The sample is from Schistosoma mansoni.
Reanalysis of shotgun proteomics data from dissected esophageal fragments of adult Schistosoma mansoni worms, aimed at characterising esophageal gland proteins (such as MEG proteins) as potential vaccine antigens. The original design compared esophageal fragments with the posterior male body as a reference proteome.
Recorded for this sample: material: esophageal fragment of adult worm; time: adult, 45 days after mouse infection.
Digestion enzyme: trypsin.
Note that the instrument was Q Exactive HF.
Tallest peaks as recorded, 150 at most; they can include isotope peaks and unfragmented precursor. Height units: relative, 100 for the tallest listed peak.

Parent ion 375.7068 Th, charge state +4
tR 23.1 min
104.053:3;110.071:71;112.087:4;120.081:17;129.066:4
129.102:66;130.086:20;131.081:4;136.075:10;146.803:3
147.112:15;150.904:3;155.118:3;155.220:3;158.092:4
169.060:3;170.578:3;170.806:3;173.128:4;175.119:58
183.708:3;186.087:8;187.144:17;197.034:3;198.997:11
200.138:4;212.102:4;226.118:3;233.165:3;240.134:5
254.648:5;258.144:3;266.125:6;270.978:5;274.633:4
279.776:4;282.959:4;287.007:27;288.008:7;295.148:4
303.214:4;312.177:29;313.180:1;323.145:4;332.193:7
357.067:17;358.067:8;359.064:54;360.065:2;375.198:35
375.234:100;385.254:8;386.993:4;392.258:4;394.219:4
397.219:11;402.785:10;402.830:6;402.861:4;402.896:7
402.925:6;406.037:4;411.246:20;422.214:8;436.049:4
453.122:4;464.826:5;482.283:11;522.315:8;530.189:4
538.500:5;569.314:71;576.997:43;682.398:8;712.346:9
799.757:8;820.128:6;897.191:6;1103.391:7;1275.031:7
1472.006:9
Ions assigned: 175.119 -> y1 +R; 312.177 -> y2 +H; 411.246 -> y3 +V; 482.283 -> y4 +A; 569.314 -> y5 +S; 682.398 -> y6 +I; 129.102 -> b2^2+ +KK; 158.092 -> y1-NH3; 295.148 -> y2-NH3; 394.219 -> y3-NH3; 129.066 -> internal GA; 186.087 -> internal GGA; 240.134 -> internal SAV-H2O; 258.144 -> internal SAV; 104.053 -> imm M; 110.071 -> imm H; 112.087 -> imm R-NH3; 313.180 -> y2 iso1
Peptide: KKGGAM(+15.99)QTISAVHR (confidence 0.99)
Modifications: oxidation on M6 | Monoisotopic mass: 1498.8038 Da | Matched intensity: 37% | Bond coverage: 7 of 13 | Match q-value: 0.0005 | Protein match: Paramyosin (A0A3Q0KIL4) | Protein positions: 626-639 | Protein's organism: Schistosoma mansoni | Stretches of unproven order: G3-T8